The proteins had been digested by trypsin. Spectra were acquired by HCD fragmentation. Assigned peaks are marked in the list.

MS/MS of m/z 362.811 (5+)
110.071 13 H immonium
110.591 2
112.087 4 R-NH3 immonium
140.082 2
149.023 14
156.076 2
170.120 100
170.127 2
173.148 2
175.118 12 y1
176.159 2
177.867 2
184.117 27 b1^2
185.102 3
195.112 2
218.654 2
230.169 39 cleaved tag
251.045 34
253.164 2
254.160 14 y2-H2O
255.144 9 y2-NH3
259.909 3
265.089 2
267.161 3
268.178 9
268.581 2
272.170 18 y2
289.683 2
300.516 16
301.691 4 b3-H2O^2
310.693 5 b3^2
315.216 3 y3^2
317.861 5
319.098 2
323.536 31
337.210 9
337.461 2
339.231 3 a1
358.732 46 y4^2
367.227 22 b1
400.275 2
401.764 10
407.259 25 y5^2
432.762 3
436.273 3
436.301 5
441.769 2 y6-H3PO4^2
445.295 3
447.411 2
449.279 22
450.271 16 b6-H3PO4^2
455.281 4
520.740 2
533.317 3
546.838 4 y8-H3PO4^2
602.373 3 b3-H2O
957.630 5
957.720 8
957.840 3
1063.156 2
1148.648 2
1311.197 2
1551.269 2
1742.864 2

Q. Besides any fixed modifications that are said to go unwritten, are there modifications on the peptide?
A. Yes, record a TMT 6/10/11-plex tag on the N-terminus, phosphorylation on S6 and a TMT 6/10/11-plex tag on K9.

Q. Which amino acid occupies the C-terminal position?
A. The residue is arginine (R).

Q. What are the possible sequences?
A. {"[TMT6plex]-HPRPIS[Phospho]PSK[TMT6plex]PR": "99%"}

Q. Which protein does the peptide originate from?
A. Uncharacterized protein (CHLRE_12g555950v5, A0A2K3D5V4), residues 137 to 147.

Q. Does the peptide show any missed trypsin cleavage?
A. None were missed.

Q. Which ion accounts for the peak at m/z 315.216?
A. Peak m/z 315.216 -> y3^2: the last 3 residues (KPR), charge 2+.